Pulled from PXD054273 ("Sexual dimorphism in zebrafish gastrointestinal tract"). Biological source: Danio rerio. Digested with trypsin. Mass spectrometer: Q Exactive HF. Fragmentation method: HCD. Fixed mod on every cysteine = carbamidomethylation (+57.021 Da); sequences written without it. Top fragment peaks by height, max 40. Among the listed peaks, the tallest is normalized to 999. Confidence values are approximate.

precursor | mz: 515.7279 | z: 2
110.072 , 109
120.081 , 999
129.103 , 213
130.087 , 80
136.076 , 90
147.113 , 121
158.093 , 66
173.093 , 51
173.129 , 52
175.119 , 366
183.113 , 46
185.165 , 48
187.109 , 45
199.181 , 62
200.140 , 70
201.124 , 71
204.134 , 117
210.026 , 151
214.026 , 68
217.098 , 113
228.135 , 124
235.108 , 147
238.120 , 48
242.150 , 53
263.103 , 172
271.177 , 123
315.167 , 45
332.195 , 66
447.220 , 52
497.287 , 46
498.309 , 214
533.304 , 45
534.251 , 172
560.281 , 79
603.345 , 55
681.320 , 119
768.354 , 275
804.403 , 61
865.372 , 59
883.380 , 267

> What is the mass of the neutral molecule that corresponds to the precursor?
(m/z − 1.00728) × 2 = 1029.441 Da.

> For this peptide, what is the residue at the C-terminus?
Residue: lysine (K).

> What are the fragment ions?
147.11,y1
204.13,y2
447.22,y4
534.25,y5
681.32,y6
768.35,y7
883.38,y8
263.10,b2
129.10,y1-H2O
130.09,y1-NH3
187.11,y2-NH3
315.17,y3-H2O
865.37,y8-H2O
235.11,a2
120.08,imm. F

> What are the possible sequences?
FDSFSNEGK
Reliability: 99%

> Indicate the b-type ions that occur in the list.
b2.

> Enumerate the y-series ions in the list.
y1, y2, y4, y5, y6, y7 and y8.

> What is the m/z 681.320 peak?
That's y6 at m/z 681.320, in other words the last 6 residues (FSNEGK), charge 1+.